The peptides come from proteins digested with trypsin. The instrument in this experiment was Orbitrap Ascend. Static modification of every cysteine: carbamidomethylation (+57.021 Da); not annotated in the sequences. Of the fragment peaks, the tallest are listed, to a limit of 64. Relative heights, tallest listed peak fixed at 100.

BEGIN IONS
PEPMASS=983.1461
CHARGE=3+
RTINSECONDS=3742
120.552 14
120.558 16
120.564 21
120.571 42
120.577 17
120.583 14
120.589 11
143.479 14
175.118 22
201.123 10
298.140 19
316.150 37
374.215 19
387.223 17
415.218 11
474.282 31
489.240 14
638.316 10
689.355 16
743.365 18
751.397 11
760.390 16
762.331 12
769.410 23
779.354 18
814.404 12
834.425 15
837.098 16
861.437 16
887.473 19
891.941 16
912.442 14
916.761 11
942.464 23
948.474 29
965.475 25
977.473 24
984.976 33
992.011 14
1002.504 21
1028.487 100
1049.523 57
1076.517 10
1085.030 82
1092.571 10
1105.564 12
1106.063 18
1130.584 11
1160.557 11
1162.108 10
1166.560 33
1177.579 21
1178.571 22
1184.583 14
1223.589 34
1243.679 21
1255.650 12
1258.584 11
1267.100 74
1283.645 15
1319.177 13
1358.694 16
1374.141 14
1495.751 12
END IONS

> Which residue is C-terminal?
Arginine (R).

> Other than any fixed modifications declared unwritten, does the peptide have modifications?
None.

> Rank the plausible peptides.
{"LSDVSNYISADDTAHDLKDANIDWLR": "highly likely, 90%"}

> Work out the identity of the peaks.
175.118 (y(1)) | 474.282 (y(3)) | 887.473 (y(7)) | 1002.504 (y(8)) | 1130.584 (y(9)) | 1243.679 (y(10)) | 1358.694 (y(11)) | 1495.751 (y(12)) | 834.425 (y(14)++) | 891.941 (y(15)++) | 984.976 (y(17)++) | 1028.487 (y(18)++) | 1085.030 (y(19)++) | 1166.560 (y(20)++) | 1223.589 (y(21)++) | 1267.100 (y(22)++) | 1374.141 (y(24)++) | 201.123 (b(2)) | 316.150 (b(3)) | 415.218 (b(4)) | 779.354 (b(7)) | 1076.517 (y(19)-NH3++) | 1258.584 (y(22)-NH3++) | 298.140 (b(3)-H2O) | 762.331 (b(7)-NH3) | 387.223 (a(4)) | 977.473 (prec-NH3+++)

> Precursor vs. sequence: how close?
Referenced to the computed m/z of 983.1405, the error is +5.7 ppm.

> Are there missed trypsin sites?
Number missed: 1, directly after K18.

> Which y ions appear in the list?
y1, y3, y7, y8, y9, y10, y11, y12, y14, y15, y17, y18, y19, y20, y21, y22 and y24.

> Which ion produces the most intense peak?
Peak at m/z 1028.487, assigned y(18)++: the last 18 residues (SADDTAHDLKDANIDWLR), charge 2+.